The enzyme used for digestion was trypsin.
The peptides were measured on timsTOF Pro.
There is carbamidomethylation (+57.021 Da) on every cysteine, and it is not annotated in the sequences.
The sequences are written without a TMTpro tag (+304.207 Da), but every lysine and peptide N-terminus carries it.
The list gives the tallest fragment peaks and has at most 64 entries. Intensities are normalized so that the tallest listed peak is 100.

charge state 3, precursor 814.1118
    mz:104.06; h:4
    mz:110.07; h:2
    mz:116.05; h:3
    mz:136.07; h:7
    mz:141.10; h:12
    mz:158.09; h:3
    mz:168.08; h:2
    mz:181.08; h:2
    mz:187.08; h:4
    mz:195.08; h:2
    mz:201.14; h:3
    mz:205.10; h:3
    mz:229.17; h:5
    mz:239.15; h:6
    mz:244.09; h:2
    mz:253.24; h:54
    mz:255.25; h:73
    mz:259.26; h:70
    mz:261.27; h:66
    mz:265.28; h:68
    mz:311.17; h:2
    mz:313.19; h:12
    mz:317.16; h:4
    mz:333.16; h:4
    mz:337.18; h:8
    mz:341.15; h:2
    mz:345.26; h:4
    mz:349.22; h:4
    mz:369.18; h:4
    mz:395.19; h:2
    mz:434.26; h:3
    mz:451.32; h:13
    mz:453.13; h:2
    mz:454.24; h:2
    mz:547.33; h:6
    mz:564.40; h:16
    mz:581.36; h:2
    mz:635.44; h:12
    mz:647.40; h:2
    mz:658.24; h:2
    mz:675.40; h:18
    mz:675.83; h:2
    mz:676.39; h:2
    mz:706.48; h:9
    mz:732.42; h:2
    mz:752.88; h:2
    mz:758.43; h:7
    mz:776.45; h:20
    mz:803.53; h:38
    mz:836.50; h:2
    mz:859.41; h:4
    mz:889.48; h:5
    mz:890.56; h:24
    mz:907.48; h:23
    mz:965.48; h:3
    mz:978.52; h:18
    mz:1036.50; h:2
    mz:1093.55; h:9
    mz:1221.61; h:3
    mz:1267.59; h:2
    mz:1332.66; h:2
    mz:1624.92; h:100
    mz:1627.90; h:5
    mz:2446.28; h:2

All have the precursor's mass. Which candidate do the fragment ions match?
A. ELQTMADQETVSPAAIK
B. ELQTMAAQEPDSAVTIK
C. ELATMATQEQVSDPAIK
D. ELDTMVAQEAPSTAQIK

Answer: A
b and y ions matched: 14 for A, 8 for B, 5 for C and 4 for D.

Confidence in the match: firm
Fragment annotation:
b1	434.26
y1	451.32
b2	547.33
y2	564.40
y3	635.44
a3	647.40
b3	675.40
y4	706.48
b4-H2O	758.43
b4	776.45
y5	803.53
b5-H2O	889.48
y6	890.56
b5	907.48
b6	978.52
b7	1093.55
b8	1221.61